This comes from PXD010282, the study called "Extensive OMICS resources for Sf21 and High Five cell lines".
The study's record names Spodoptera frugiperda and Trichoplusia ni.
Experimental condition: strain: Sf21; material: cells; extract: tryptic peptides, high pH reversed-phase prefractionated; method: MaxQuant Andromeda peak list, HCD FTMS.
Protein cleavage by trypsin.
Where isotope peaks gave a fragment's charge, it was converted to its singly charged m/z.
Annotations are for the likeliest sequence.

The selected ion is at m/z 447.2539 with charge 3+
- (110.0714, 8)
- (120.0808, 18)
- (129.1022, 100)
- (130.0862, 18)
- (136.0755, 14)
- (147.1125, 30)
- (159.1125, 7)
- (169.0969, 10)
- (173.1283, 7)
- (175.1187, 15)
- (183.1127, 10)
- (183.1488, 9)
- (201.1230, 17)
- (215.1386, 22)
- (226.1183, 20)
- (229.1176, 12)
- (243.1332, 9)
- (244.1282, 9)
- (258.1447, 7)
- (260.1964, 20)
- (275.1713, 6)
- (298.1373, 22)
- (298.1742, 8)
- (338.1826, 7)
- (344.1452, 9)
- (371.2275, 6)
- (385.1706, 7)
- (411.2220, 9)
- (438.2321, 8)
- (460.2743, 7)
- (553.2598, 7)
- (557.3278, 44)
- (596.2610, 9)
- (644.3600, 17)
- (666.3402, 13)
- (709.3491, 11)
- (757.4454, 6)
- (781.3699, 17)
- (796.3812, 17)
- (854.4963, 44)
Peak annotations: 147.11: y1 +K; 260.20: y2 +L; 460.27: y4 +AE; 557.33: y5 +P; 644.36: y6 +S; 757.45: y7 +L; 854.50: y8 +P; 243.13: b2 +IE; 129.10: y1-H2O; 130.09: y1-NH3; 371.23: y3-H2O; 215.14: a2; 298.14: PAE internal; 298.17: PLS internal; 385.17: SPAE internal; 411.22: PAEL internal
Putative peptide: IEDKPLSPAELK (confidence 0.99)
Mods: none
Molecular formula: C60H102N14O20
Monoisotopic mass: 1338.7395 Da
Backbone bonds with an ion: 8 of 11
Precursor neutral mass: 1338.740 Da
Stretches of unproven order: I1-E2, D3-K4, A9-E10